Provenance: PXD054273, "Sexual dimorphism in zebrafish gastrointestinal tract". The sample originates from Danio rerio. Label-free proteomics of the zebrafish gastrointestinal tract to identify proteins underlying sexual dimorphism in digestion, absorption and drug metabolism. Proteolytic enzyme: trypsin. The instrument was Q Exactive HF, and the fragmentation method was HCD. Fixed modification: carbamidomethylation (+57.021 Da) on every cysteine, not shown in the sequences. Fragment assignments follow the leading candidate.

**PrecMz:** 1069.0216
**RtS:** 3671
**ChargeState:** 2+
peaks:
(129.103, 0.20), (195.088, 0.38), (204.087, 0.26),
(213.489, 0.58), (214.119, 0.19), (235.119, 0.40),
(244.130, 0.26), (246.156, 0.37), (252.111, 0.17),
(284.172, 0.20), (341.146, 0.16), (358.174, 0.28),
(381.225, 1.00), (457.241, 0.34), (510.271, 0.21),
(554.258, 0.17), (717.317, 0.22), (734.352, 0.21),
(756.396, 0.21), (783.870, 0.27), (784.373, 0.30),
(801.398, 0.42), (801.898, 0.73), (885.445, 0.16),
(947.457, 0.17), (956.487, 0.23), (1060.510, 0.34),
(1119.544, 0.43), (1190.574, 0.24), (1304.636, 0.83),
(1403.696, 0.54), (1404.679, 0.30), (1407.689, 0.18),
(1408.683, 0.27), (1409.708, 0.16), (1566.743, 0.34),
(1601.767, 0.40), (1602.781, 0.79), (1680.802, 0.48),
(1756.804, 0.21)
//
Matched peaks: 284.172: y2, 381.225: y3, 510.271: y4, 756.396: y6, 885.445: y7, 956.487: y8, 1119.544: y9, 1190.574: y10, 1304.636: y11, 1403.696: y12, 1566.743: y13, 783.870: y13++, 1680.802: y14, 244.130: b2, 358.174: b3, 457.241: b4, 734.352: b6, 947.457: b8, 1756.804: b15, 129.103: y1-H2O, 341.146: b3-NH3, 554.258: b5-NH3, 717.317: b6-NH3, 1060.510: prec-NH3++, 214.119: NV internal, 235.119: PH internal, 784.373: y13++ isotope
Candidate: DKNVNYVNAYAEFVEPHK [99%]
Modified residues: none
Chemical formula: C97H141N25O30
Calculated mass: 2136.0276 Da
Error: +0.5 ppm
Intensity explained: 63%
Protein match: thioredoxin-disulfide reductase (NADPH) (txnrd3, A0A8M1PCD1)
Protein positions: 225-242
Neutral mass: 2136.029 Da
Order taken from the database: D1-K2, F13-V14, H17-K18